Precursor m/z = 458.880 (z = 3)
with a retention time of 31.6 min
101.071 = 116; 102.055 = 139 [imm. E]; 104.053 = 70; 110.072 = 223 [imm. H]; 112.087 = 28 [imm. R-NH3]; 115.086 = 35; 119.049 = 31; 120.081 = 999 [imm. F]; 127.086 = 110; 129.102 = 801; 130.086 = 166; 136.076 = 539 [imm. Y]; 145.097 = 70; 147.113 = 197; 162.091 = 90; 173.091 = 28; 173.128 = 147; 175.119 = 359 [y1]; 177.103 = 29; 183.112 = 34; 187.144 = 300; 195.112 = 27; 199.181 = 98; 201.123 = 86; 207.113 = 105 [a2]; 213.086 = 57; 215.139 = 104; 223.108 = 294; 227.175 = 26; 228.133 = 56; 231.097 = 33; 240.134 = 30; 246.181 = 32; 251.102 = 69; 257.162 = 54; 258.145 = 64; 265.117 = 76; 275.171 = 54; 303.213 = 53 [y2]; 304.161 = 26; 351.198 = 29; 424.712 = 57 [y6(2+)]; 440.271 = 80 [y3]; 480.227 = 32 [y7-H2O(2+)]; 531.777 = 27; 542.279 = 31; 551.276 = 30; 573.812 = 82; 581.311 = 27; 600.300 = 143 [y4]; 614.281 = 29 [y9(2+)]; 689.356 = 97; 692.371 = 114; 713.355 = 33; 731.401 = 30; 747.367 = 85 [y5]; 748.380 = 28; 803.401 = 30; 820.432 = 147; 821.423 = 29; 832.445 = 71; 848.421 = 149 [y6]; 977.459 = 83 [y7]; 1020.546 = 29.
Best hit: FSYETFC(+57.02)HKR
Assignment confidence: firm, 99%
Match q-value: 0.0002 | Protein's organism: Dreissena polymorpha

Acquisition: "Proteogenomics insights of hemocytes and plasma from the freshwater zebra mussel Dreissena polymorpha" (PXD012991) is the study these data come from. The material is from Dreissena polymorpha. Proteins were proteolysed with trypsin. MS/MS acquired on Q Exactive.